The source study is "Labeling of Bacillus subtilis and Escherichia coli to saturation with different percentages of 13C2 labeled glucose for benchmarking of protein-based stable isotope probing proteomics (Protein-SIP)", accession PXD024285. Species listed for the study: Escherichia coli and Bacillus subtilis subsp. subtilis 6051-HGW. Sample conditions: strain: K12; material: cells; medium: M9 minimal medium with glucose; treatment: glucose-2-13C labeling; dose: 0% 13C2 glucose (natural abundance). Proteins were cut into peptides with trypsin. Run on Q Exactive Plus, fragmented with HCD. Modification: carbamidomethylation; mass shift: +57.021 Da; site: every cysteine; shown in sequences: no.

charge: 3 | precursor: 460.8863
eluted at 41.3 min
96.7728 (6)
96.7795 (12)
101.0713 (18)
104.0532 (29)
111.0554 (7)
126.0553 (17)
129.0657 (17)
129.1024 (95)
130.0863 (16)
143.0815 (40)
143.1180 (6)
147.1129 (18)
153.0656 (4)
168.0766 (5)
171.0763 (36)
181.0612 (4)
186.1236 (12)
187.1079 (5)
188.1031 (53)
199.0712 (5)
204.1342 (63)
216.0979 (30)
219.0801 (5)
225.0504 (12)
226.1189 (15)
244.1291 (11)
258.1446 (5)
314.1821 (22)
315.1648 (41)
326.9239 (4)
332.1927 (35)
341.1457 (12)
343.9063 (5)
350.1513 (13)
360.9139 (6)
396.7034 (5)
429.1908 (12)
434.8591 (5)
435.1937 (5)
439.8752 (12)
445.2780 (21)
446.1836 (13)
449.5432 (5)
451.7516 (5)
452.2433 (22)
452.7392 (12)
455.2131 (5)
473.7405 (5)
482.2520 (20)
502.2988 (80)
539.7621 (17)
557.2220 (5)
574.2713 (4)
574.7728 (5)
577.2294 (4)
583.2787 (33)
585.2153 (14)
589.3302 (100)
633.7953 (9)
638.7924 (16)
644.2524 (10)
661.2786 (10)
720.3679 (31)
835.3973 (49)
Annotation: 147.1129 [y1 +K] | 204.1342 [y2 +G] | 332.1927 [y3 +Q] | 445.2780 [y4 +L] | 502.2988 [y5 +G] | 589.3302 [y6 +S] | 720.3679 [y7 +M] | 835.3973 [y8 +D] | 482.2520 [y9^2 +K] | 539.7621 [y10^2 +D] | 583.2787 [y11^2 +S] | 216.0979 [b2 +NT] | 661.2786 [b6] | 129.1024 [y1-18] | 130.0863 [y1-17] | 186.1236 [y2-18] | 187.1079 [y2-17] | 314.1821 [y3-18] | 315.1648 [y3-17] | 473.7405 [y9-17^2] | 574.2713 [y11-18^2] | 199.0712 [b2-17] | 644.2524 [b6-17] | 188.1031 [a2] | 455.2131 [precursor-17^3] | 219.0801 [int. MS] | 244.1291 [int. DK] | 258.1446 [int. SGL] | 101.0713 [Imm-Q] | 104.0532 [Imm-M] | 574.7728 [y11-18^2 M+1]
Peptide call: NTSDKDMSGLQGK, probability 0.99
Modifications: none | Theoretical neutral mass: 1379.6351 Da | Error: +1.4 ppm | Bonds covered: 11 of 12 | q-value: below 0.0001 | Neutral mass: 1379.637 Da